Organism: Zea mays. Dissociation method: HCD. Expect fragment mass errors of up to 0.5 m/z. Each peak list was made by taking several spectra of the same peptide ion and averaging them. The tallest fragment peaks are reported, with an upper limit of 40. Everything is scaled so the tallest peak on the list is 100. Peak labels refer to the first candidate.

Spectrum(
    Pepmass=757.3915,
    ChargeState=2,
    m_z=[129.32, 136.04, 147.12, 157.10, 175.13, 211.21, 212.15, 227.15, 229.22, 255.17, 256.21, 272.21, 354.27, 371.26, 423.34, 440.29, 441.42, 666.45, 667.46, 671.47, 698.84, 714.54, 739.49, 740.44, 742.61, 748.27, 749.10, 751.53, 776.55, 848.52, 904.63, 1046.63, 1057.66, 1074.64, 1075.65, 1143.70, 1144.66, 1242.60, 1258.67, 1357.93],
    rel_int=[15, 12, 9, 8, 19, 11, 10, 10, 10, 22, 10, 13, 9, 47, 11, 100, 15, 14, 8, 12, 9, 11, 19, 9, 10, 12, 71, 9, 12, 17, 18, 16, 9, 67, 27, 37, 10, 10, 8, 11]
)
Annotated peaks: {"175.13": "y1 +R", "272.21": "y2 +P", "440.29": "y4 +PA", "666.45": "y6 +PE", "1143.70": "y10", "1258.67": "y11 +D", "1357.93": "y12 +V", "256.21": "b2 +RV", "371.26": "b3 +D", "848.52": "b7", "1074.64": "b9 +PE", "1242.60": "b11 +PA", "157.10": "y1-18", "255.17": "y2-17", "423.34": "y4-17", "354.27": "b3-17", "1057.66": "b9-17", "129.32": "a1", "1046.63": "a9", "748.27": "prec-18^2", "136.04": "Imm-Y", "441.42": "y4 M+1", "1075.65": "b9 M+1", "1144.66": "y10 M+1"}
Top hit: RVDYNSLPEPAPR
ID confidence: high, 99%
Modified residues: none | Share of listed intensity explained: 68% | Backbone bonds with an ion: 7 of 12